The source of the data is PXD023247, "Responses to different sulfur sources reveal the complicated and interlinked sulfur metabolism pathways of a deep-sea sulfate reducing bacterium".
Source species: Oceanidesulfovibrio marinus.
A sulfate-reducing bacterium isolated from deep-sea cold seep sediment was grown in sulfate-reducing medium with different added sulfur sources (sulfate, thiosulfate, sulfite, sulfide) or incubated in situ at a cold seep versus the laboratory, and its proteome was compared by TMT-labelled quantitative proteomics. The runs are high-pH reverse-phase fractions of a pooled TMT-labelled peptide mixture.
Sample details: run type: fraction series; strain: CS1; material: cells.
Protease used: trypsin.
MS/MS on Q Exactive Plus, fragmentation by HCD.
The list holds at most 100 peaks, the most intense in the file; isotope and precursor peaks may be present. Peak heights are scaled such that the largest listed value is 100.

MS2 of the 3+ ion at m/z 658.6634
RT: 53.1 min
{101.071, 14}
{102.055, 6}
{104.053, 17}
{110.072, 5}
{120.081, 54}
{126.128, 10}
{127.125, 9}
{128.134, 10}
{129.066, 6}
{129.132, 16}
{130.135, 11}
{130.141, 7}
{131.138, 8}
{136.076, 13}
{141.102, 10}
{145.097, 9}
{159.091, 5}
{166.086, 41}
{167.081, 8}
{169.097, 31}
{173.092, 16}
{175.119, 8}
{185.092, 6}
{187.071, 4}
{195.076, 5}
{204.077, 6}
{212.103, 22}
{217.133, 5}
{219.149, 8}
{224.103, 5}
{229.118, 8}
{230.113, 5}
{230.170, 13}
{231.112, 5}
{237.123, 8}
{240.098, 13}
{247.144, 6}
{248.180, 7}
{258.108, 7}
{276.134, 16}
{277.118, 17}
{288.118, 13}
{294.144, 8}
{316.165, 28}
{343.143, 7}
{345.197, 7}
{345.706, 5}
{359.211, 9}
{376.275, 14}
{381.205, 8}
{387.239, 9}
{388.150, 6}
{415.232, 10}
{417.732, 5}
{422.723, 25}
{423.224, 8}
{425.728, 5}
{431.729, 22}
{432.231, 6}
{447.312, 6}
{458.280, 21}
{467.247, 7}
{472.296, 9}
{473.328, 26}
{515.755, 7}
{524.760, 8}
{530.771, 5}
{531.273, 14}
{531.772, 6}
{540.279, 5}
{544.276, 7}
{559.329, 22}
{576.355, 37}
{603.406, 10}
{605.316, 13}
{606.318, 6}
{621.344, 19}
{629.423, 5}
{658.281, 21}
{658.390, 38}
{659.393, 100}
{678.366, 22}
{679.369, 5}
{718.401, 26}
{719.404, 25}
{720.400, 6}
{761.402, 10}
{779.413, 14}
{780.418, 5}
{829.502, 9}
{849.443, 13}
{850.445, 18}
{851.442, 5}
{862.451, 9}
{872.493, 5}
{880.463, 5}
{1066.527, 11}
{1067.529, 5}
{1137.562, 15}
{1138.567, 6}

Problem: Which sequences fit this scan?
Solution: [+229.1629]-DIYGTTADAPAFVEQF (very high)

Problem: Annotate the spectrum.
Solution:
m/z 120.081: imm. F
m/z 166.086: y(1)
m/z 316.165: PAF internal
m/z 678.366: b(4)
m/z 458.280: b(2)
m/z 621.344: b(3)
m/z 277.118: y(2)-NH3
m/z 276.134: y(2)-H2O
m/z 129.132: reporter
m/z 1137.562: b(9)
m/z 779.413: b(5)
m/z 101.071: imm. Q
m/z 136.076: imm. Y
m/z 230.170: cleaved tag
m/z 288.118: TAD internal
m/z 1066.527: b(8)
m/z 130.135: reporter
m/z 761.402: b(5)-H2O
m/z 126.128: reporter
m/z 415.232: PAFV internal
m/z 128.134: reporter
m/z 127.125: reporter
m/z 862.451: b(6)-H2O
m/z 294.144: y(2)
m/z 131.138: reporter
m/z 345.197: b(1)
m/z 130.141: reporter
m/z 544.276: PAFVE internal
m/z 258.108: ADA internal
m/z 102.055: imm. E
m/z 1138.567: b(9) M+1
m/z 880.463: b(6)
m/z 679.369: b(4) M+1
m/z 1067.529: b(8) M+1
m/z 780.418: b(5) M+1